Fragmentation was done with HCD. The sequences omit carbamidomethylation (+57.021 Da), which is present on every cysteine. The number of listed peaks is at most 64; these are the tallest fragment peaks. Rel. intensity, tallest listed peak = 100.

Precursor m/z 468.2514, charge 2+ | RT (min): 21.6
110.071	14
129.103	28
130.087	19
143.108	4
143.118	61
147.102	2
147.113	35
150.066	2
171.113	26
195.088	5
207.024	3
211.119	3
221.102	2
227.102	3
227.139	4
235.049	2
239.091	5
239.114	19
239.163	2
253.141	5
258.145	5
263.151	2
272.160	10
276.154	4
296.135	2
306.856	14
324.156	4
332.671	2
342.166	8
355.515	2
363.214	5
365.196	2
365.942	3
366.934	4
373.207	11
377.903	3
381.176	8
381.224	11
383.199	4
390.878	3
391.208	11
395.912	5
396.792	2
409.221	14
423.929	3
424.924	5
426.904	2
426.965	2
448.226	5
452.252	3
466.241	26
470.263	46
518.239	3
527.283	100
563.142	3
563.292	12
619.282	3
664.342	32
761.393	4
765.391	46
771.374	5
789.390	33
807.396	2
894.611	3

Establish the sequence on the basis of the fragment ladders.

Precursor: m/z 468.2514; charge: 2+; neutral mass: 934.488 Da.

The y-ion series, read from the C-terminus, with a start of 19.018 (water plus a proton):
y1 147.113: +128.095 = K
y2 276.154: +129.041 = E
y3 373.207: +97.053 = P
y4 470.263: +97.056 = P
y5 527.283: +57.020 = G
y6 664.342: +137.059 = H
y7 765.391: +101.049 = T
Step from the last y ion to MH+: 170.10 = perhaps A + V, or G + L/I (order unknown)

b series | from N-terminus | start H+ (1.007):
b2 171.113: +170.106 = perhaps A + V, or G + L/I (order unknown)
b3 272.160: +101.047 = T
b4 409.221: +137.061 = H
b5 466.241: +57.020 = G
b6 563.292: +97.051 = P
b8 789.390: +226.098 = perhaps E + P (order unknown)
Last b ion to whole peptide (MH+, less water): 128.09 = K

Reading, N- to C-terminus: (170.106 Da)THGPPEK (unresolved stretches are given as masses).

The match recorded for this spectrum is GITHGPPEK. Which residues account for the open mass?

The gap of 170.106 is GI, calculated 170.106.
Whole peptide: calculated 934.487 Da, measured 934.488.

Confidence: 99%
Ions assigned: 527.283 (y5), 143.118 (a2), 470.263 (y4), 765.391 (y7), 147.113 (y1), 789.390 (b8), 664.342 (y6), 129.103 (y1-H2O), 466.241 (b5), 171.113 (b2), 130.087 (y1-NH3), 239.114 (internal TH), 110.071 (imm. H), 409.221 (b4), 563.292 (b6), 391.208 (b4-H2O), 381.224 (a4), 373.207 (y3), 272.160 (b3), 381.176 (internal GPPE), 258.145 (y2-H2O), 771.374 (b8-H2O), 448.226 (b5-H2O), 195.088 (internal HG), 383.199 (y7(2+)), 761.393 (a8), 276.154 (y2), 324.156 (internal PPE), 211.119 (internal TH-CO), 227.102 (internal PE), 452.252 (y4-H2O), 332.671 (y6(2+)), 221.102 (internal TH-H2O), 296.135 (internal THG)